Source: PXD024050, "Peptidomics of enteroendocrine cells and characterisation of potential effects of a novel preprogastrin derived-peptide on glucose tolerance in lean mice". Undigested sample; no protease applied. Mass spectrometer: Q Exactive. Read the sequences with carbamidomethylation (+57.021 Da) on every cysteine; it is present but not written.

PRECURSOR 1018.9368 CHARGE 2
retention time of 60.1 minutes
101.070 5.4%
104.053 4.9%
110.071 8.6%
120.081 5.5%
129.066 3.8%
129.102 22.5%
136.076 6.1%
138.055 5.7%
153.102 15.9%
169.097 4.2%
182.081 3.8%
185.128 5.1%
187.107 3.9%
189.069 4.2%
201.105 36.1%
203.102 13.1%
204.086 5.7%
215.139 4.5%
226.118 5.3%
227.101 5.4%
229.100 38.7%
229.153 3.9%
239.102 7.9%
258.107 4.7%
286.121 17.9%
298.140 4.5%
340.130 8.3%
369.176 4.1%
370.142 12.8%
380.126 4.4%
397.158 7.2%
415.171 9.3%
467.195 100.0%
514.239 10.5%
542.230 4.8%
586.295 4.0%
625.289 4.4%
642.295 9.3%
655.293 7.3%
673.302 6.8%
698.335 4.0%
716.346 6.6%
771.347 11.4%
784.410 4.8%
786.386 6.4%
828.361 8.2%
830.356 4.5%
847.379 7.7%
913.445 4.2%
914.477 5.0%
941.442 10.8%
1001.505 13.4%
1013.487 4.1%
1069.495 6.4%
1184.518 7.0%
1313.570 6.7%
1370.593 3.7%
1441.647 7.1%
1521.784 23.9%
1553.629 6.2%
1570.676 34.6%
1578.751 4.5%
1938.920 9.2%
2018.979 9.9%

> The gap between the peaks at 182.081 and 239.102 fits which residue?
Delta = 57.021; match: glycine (G) (residue mass 57.021).

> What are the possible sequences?
NYHVQEGLQDEGAEPMGY (confidence 99%)

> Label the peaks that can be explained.
101.070 = immonium Q | 104.053 = immonium M | 110.071 = immonium H | 129.066 = int(GA) | 136.076 = immonium Y | 182.081 = y1 | 189.069 = int(MG) | 201.105 = int(PM-28) | 227.101 = int(EP) | 229.100 = int(PM) | 239.102 = y2 | 258.107 = int(QE) | 286.121 = int(PMG) | 298.140 = int(AEP) | 370.142 = y3 | 397.158 = b3-18 | 415.171 = b3 | 467.195 = y4 | 514.239 = b4 | 642.295 = b5 | 771.347 = b6 | 828.361 = b7 | 913.445 = a8 | 941.442 = b8 | 1069.495 = b9 | 1184.518 = b10 | 1313.570 = b11 | 1370.593 = b12 | 1553.629 = b14-17 | 1570.676 = b14

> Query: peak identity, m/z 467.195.
m/z 467.195 is y4: the last 4 residues (PMGY), charge 1+.